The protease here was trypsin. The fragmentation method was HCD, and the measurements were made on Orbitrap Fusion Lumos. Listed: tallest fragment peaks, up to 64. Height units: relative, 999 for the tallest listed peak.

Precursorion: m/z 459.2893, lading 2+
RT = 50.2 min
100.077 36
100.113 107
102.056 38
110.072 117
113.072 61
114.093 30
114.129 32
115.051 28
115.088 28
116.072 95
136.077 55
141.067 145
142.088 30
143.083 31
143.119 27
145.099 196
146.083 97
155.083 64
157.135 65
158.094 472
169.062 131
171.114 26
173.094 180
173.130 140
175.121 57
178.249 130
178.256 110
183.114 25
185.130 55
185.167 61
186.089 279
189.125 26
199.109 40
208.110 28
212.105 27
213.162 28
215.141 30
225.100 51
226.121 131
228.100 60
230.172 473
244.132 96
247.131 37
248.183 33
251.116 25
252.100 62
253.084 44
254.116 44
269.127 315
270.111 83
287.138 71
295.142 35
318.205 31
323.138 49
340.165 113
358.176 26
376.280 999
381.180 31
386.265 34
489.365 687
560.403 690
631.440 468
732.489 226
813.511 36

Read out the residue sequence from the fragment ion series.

In neutral form, the 2+ precursor at m/z 459.2893 has a mass of 916.564 Da.

y series read C-terminus first; origin at water plus a proton (19.018):
y1 376.280: +357.262 = K(+229.16)
y2 489.365: +113.085 = L/I
y3 560.403: +71.038 = A
y4 631.440: +71.037 = A
y5 732.489: +101.049 = T
Step from the final y ion to the whole peptide (MH+): 185.08 = a gap that may be A + N, or G + Q (this step gives no order)

Here is the b series, read from the N-terminus and starting from a proton (1.007):
b2 186.089: +185.082 = a gap that may be A + N, or G + Q (this step gives no order)
b3 287.138: +101.049 = T
b4 358.176: +71.038 = A
From the last b ion to the whole peptide (MH+, less water): 541.38 = a gap of unknown composition

Reading, N- to C-terminus: (185.082 Da)TAALK(tmt) (unresolved stretches are given as masses). I and L are not distinguished.

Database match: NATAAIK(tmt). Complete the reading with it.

NA weighs 185.080, for the gap of 185.082.
The whole peptide comes to 916.554 Da, against 916.564 measured.

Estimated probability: 0.98
Peak assignments: 115.088 [internal AA-CO], 143.083 [internal AA], 145.099 [internal AT-CO], 155.083 [internal AT-H2O], 157.135 [internal AI-CO], 158.094 [a2], 169.062 [b2-NH3], 173.094 [internal AT], 185.130 [internal AI], 186.089 [b2], 226.121 [internal ATA-H2O], 230.172 [whole tag], 244.132 [internal ATA], 269.127 [b3-H2O], 270.111 [b3-NH3], 287.138 [b3], 340.165 [b4-H2O], 358.176 [b4], 376.280 [y1], 489.365 [y2], 560.403 [y3], 631.440 [y4], 732.489 [y5]